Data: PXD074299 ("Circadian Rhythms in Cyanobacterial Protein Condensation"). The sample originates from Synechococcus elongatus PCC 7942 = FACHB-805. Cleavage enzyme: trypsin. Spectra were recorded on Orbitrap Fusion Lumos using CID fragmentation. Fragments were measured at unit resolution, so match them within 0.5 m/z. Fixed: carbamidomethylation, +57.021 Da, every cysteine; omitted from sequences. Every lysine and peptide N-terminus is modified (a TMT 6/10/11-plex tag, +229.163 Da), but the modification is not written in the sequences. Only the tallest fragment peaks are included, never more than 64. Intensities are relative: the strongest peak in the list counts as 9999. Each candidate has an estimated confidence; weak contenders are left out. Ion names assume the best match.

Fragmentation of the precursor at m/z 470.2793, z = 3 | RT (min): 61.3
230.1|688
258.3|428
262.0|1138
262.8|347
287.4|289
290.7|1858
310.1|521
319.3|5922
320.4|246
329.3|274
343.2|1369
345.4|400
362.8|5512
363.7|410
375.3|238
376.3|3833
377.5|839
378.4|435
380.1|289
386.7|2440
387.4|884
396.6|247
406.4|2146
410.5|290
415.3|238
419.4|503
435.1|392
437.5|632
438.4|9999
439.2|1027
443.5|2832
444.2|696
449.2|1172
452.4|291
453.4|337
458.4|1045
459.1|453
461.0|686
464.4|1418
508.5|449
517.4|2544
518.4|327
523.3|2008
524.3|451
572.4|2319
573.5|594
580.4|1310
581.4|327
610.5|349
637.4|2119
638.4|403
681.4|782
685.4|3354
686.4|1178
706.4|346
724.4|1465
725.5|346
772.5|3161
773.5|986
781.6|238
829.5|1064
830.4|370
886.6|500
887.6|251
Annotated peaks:
m/z 376.3: y1
m/z 523.3: y2
m/z 580.4: y3
m/z 290.7: y3++
m/z 637.4: y4
m/z 319.3: y4++
m/z 724.4: y5
m/z 362.8: y5++
m/z 419.4: y6++
m/z 444.2: b2
m/z 572.4: b3
m/z 685.4: b4
m/z 772.5: b5
m/z 386.7: b5++
m/z 829.5: b6
m/z 415.3: b6++
m/z 886.6: b7
m/z 517.4: b8++
m/z 706.4: y5-H2O
m/z 406.4: b6-H2O++
m/z 343.2: b1 or b4++
m/z 464.4: p-H2O+++
m/z 524.3: y2 13C
m/z 573.5: b3 13C
m/z 581.4: y3 13C
m/z 638.4: y4 13C
m/z 686.4: b4 13C
m/z 725.5: y5 13C
m/z 773.5: b5 13C
m/z 830.4: b6 13C
m/z 887.6: b7 13C
Matches:
#1 ITQISGGM[Oxidation]K (prob. 99%)
Calculated monoisotopic mass: 1407.8161 Da
Precursor mass error: -0.0 ppm
Intensity explained: 64%
Cleavages seen: 7 of 8
Protein match: Bicarbonate transport ATP-binding protein CmpD (cmpD, Q55108)
Taxon: Synechococcus elongatus
Precursor neutral mass: 1407.816 Da